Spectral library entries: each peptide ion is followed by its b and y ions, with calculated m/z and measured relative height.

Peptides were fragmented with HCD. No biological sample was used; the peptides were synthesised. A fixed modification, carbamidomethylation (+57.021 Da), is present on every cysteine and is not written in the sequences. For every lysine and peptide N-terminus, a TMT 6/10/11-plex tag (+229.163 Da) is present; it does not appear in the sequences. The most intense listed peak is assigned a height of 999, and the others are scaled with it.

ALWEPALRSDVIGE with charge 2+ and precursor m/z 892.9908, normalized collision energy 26
205.082:30 y2
301.207:450 b1
318.166:60 y3
414.291:589 b2
583.848:150 b8(2+)
600.371:310 b3
627.364:50 b9(2+)
684.877:999 b10(2+)
729.413:919 b4
734.411:370 b11(2+)
775.394:60 y7
790.954:759 b12(2+)
819.464:340 b13(2+)
888.479:30 y8
897.503:80 b6
1010.587:50 b7
1056.568:689 y10
1185.611:190 y11
1371.690:230 y12
1484.774:150 y13

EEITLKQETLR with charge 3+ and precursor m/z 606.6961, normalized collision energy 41
175.119:999 y1
288.203:88 y2
359.213:309 b1
389.251:279 y3
488.255:529 b2
502.309:44 y6(2+)
518.293:88 y4
558.851:59 y7(2+)
586.868:426 b6(2+)
601.339:367 b3
609.374:103 y8(2+)
646.352:147 y5
650.897:250 b7(2+)
665.916:162 y9(2+)
702.387:338 b4
715.419:367 b8(2+)
730.438:206 y10(2+)
765.943:206 b9(2+)
815.471:176 b5
822.485:279 b10(2+)
1003.610:88 y6
1116.694:59 y7
1217.741:103 y8

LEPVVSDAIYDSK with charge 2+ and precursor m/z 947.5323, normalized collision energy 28
343.254:270 b1
376.276:90 y1
463.308:769 y2
472.297:999 b2
569.350:20 b3
578.335:90 y3
668.418:130 b4
711.888:30 y11(2+)
741.398:160 y4
767.486:170 b5
776.409:10 y12(2+)
925.519:310 y6
969.545:240 b7
1040.583:90 b8
1127.578:140 y8
1153.667:70 b9
1226.647:80 y9
1325.715:20 y10
1422.768:370 y11
1431.757:200 b11
1551.810:80 y12

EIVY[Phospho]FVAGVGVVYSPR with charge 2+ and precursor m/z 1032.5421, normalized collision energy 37
175.119:130 y1
272.172:250 y2
359.213:999 b1
472.297:589 b2
522.267:140 y4
571.365:390 b3
621.336:110 y5
720.404:40 y6
777.425:170 y7
814.395:270 b4
876.494:70 y8
933.515:270 y9
961.463:250 b5
1004.552:290 y10
1060.532:180 b6
1103.621:140 y11
1131.569:100 b7
1188.590:90 b8
1250.689:170 y12
1287.659:50 b9
1344.680:40 b10
1443.749:30 b11
1493.719:100 y13
1592.787:90 y14
1705.880:70 b13

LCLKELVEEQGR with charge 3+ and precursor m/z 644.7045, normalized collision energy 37
175.119:509 y1
232.140:110 y2
343.254:539 b1
360.199:689 y3
487.317:320 b4(2+)
489.242:390 y4
503.285:280 b2
551.838:999 b5(2+)
608.380:939 b6(2+)
616.369:190 b3
618.284:250 y5
657.915:659 b7(2+)
658.872:230 y9(2+)
715.414:230 y10(2+)
717.353:340 y6
722.436:769 b8(2+)
786.957:599 b9(2+)
795.430:729 y11(2+)
830.437:370 y7
850.987:190 b10(2+)
879.497:400 b11(2+)
959.479:230 y8
1316.737:60 y9

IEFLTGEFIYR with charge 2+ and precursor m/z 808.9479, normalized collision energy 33
175.119:909 y1
338.182:150 y2
343.254:999 b1
451.266:70 y3
472.297:969 b2
598.335:509 y4
619.365:450 b3
727.377:30 y5
732.449:420 b4
784.399:190 y6
833.497:230 b5
885.446:290 y7
890.518:140 b6
998.531:170 y8
1019.561:529 b7
1145.599:290 y9
1166.630:290 b8
1274.642:360 y10
1279.714:140 b9
1442.777:60 b10

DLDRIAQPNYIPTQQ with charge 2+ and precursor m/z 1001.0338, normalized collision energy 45
147.076:220 y1
275.135:100 y2
345.197:549 b1
458.281:190 b2
473.235:190 y4
521.298:220 b7(2+)
569.825:190 b8(2+)
573.308:529 b3
626.846:999 b9(2+)
729.409:130 b4
913.530:170 b6
1041.589:130 b7

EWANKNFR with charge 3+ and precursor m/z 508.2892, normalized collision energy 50
175.119:709 y1
322.187:160 y2
359.213:999 b1
397.248:10 y4(2+)
436.230:90 y3
489.788:20 y6(2+)
544.319:50 b5(2+)
545.292:500 b2
582.827:20 y7(2+)
601.340:20 b6(2+)
616.329:320 b3
730.372:190 b4
907.531:20 y5
978.568:30 y6

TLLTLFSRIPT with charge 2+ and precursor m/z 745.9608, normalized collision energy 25
217.118:340 y2
330.202:50 y3
331.218:130 b1
444.302:130 b2
557.386:170 b3
581.363:420 b8(2+)
637.905:999 b9(2+)
658.434:90 b4
686.432:130 b10(2+)
720.404:90 y6
771.518:140 b5
833.488:60 y7
918.586:60 b6
934.536:140 y8
1047.620:90 y9
1160.704:80 y10
1161.719:60 b8
1274.803:100 b9

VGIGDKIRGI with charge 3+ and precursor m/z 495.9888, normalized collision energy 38
132.102:88 y1
189.123:118 y2
329.239:206 b1
345.224:59 y3
386.260:323 b2
408.287:999 y5(2+)
465.800:29 y6(2+)
494.311:88 y7(2+)
499.344:176 b3
514.829:881 b6(2+)
550.853:59 y8(2+)
556.366:88 b4
571.371:382 b7(2+)
579.364:441 y9(2+)
671.393:558 b5
987.615:59 y7
1157.720:59 y9

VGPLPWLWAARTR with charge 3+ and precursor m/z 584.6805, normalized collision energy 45
175.119:280 y1
276.167:70 y2
287.675:20 y5(2+)
329.239:240 b1
380.714:50 y6(2+)
386.260:899 b2
437.256:30 y7(2+)
483.313:110 b3
530.296:20 y8(2+)
574.342:90 y5
578.822:90 y9(2+)
596.397:999 b4
683.891:20 y11(2+)
693.450:20 b5
712.401:40 y12(2+)
760.421:150 y6
873.505:60 y7
879.529:70 b6
1059.585:40 y8
1156.637:60 y9

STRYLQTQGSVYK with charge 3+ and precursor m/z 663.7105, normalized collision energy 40
287.679:254 b3(2+)
317.202:91 b1
376.276:999 y1
418.250:91 b2
489.782:254 b6(2+)
539.339:944 y2
604.335:327 b8(2+)
632.846:291 b9(2+)
638.407:218 y3
676.362:599 b10(2+)
725.440:200 y4
725.896:182 b11(2+)
782.461:636 y5
807.428:127 b12(2+)
850.498:91 b5
910.520:236 y6
978.557:109 b6
1011.567:236 y7
1079.605:91 b7
1264.685:73 b9
1351.717:109 b10